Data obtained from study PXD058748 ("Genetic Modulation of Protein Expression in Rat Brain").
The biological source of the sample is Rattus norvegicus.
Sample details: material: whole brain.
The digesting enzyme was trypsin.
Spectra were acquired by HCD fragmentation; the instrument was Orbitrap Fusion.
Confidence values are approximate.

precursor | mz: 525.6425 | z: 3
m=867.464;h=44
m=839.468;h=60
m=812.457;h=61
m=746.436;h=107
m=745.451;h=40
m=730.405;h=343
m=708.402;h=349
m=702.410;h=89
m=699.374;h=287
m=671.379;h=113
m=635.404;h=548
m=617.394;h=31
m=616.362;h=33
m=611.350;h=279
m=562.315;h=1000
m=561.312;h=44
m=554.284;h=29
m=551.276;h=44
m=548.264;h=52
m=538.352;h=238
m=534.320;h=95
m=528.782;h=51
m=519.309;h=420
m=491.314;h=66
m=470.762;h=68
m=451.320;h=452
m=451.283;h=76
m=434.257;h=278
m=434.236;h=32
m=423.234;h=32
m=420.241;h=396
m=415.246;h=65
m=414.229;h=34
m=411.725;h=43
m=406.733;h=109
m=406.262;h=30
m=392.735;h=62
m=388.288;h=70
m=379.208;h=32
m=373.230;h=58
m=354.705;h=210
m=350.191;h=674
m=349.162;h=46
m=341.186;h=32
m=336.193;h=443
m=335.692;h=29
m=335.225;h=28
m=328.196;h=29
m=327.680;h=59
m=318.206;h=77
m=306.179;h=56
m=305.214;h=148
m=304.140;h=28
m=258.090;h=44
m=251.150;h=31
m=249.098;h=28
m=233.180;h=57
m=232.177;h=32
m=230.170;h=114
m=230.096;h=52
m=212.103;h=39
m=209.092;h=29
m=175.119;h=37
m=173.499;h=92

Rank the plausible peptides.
{"[TMTpro]-EQHLQPSK[TMTpro]": "99%"}

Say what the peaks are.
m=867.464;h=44 [unassigned]
m=839.468;h=60 [unassigned]
m=812.457;h=61 [b4+]
m=746.436;h=107 [y4-NH3+]
m=745.451;h=40 [y4-H2O+]
m=730.405;h=343 [unassigned]
m=708.402;h=349 [unassigned]
m=702.410;h=89 [unassigned]
m=699.374;h=287 [b3+]
m=671.379;h=113 [a3+]
m=635.404;h=548 [y3+]
m=617.394;h=31 [y3-H2O+]
m=616.362;h=33 [unassigned]
m=611.350;h=279 [unassigned]
m=562.315;h=1000 [b2+]
m=561.312;h=44 [unassigned]
m=554.284;h=29 [unassigned]
m=551.276;h=44 [unassigned]
m=548.264;h=52 [unassigned]
m=538.352;h=238 [y2+]
m=534.320;h=95 [a2+]
m=528.782;h=51 [unassigned]
m=519.309;h=420 [unassigned]
m=491.314;h=66 [unassigned]
m=470.762;h=68 [b5++]
m=451.320;h=452 [y1+]
m=451.283;h=76 [unassigned]
m=434.257;h=278 [b1+]
m=434.236;h=32 [unassigned]
m=423.234;h=32 [unassigned]
m=420.241;h=396 [unassigned]
m=415.246;h=65 [unassigned]
m=414.229;h=34 [unassigned]
m=411.725;h=43 [unassigned]
m=406.733;h=109 [b4++]
m=406.262;h=30 [a1+]
m=392.735;h=62 [unassigned]
m=388.288;h=70 [unassigned]
m=379.208;h=32 [int. QHL]
m=373.230;h=58 [y4-H2O++]
m=354.705;h=210 [unassigned]
m=350.191;h=674 [b3++]
m=349.162;h=46 [unassigned]
m=341.186;h=32 [b3-H2O++]
m=336.193;h=443 [unassigned]
m=335.692;h=29 [unassigned]
m=335.225;h=28 [unassigned]
m=328.196;h=29 [unassigned]
m=327.680;h=59 [unassigned]
m=318.206;h=77 [y3++]
m=306.179;h=56 [unassigned]
m=305.214;h=148 [whole tag]
m=304.140;h=28 [unassigned]
m=258.090;h=44 [unassigned]
m=251.150;h=31 [int. HL]
m=249.098;h=28 [unassigned]
m=233.180;h=57 [unassigned]
m=232.177;h=32 [unassigned]
m=230.170;h=114 [unassigned]
m=230.096;h=52 [unassigned]
m=212.103;h=39 [unassigned]
m=209.092;h=29 [unassigned]
m=175.119;h=37 [unassigned]
m=173.499;h=92 [unassigned]

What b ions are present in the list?
b1, b2, b3, b4 and b5.